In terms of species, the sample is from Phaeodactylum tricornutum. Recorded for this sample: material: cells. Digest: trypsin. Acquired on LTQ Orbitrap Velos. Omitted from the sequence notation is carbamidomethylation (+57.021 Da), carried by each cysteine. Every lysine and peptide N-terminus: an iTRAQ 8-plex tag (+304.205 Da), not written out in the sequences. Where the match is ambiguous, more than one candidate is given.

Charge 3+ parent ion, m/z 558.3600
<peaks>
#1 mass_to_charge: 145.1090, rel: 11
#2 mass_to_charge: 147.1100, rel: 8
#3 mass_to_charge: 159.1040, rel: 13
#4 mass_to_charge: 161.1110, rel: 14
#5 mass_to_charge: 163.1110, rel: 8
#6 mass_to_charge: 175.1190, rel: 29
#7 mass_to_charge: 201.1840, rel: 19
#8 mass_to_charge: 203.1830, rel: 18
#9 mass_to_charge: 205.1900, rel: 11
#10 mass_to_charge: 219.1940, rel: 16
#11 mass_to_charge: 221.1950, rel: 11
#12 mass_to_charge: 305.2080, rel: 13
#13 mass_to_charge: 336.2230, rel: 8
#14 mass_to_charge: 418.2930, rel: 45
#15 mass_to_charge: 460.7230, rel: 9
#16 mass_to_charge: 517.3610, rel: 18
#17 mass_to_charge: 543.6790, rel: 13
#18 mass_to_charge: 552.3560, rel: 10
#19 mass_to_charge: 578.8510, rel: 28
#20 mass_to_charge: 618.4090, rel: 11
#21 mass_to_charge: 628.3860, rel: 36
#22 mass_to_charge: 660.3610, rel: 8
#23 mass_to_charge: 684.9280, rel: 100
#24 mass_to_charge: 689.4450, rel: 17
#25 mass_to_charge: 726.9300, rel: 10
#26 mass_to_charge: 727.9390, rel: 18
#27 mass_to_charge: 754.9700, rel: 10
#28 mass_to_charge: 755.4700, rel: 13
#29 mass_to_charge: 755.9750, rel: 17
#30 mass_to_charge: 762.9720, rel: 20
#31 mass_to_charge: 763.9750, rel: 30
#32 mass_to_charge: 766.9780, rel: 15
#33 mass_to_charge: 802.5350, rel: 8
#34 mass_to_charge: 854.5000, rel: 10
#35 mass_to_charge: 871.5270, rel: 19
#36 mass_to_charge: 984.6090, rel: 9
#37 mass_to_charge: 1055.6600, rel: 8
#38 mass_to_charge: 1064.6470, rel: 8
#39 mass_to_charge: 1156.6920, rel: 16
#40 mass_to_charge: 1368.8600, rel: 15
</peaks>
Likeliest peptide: LVTAITYKR
Estimated confidence: 0.99
Modifications: only the fixed ones | Molecular formula: C63[13C]14H133N19[15N]2O19 | Mass error: +5.1 ppm | Intensity explained: 38% | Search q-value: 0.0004 | Protein match: Aspartate kinase (A0A172E6T9) | Location: 164-172 | Species: Phaeodactylum tricornutum | Order not shown by the fragments: T6-K8
Interpreted peaks:
- 175.1190: y1
- 418.2930: b1
- 517.3610: b2
- 552.3560: prec-18^3+
- 578.8510: y7^2+
- 618.4090: b3
- 628.3860: y8^2+
- 689.4450: b4
- 802.5350: b5
- 854.5000: y4-17
- 871.5270: y4
- 984.6090: y5
- 1055.6600: y6
- 1156.6920: y7